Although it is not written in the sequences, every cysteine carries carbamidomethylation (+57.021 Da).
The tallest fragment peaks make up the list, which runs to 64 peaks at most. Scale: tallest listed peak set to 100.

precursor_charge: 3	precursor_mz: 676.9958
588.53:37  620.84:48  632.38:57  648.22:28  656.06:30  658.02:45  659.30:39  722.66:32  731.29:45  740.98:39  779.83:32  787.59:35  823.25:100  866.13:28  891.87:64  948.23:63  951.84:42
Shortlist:
1. DLGGSSTTQEVTDAVIAHLD: 60%
2. something unlisted: 40%
Precursor neutral mass: 2027.966 Da
Assigned peaks:
ion	m/z
b17^2	823.25
b18^2	891.87
b15^2	731.29
y12^2	656.06

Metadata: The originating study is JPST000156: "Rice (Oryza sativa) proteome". Sample from Oryza sativa. Conditions of this sample: material: undifferentiated cultured cells; extract: tryptic digest. Proteolytic enzyme: trypsin. Analysis was carried out on LTQ Orbitrap. Low-resolution MS/MS; allow 0.5 m/z on fragment masses.